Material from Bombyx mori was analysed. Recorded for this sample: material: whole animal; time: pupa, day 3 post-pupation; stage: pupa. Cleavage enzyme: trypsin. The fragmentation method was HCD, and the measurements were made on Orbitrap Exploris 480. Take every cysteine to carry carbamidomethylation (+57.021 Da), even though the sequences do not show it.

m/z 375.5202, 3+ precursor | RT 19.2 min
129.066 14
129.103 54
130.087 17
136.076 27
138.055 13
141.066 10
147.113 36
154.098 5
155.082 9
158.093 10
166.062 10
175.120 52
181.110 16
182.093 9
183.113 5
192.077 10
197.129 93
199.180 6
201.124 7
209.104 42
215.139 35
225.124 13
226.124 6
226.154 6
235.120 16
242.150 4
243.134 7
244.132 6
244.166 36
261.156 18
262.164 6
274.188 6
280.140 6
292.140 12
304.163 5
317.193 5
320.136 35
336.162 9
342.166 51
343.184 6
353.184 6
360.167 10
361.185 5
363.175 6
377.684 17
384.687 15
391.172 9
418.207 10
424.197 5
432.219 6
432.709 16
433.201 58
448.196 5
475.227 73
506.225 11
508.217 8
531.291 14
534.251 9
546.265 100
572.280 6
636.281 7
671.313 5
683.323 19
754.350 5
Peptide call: ELQAHAGGGER
P(correct): 99%
Other candidates: n/a
Chemical formula: C45H73N17O17; Share of listed intensity explained: 48%; Backbone bonds with an ion: 9 of 10; Source protein: AP-3 complex subunit beta (A0A8R2R759); Protein's organism: Bombyx mori
Annotated peaks: 546.265 -> y6, 475.227 -> y5, 433.201 -> y9-NH3++, 175.120 -> y1, 342.166 -> y7++, 209.104 -> internal AH, 215.139 -> a2, 683.323 -> y7, 377.684 -> y8++, 432.709 -> y9-H2O++, 181.110 -> internal AH-CO, 129.066 -> internal AG, 225.124 -> b2-H2O, 418.207 -> y4, 158.093 -> y1-NH3, 243.134 -> b2, 353.184 -> b3-H2O, 280.140 -> internal AHA, 361.185 -> y3, 304.163 -> y2, 242.150 -> internal LQ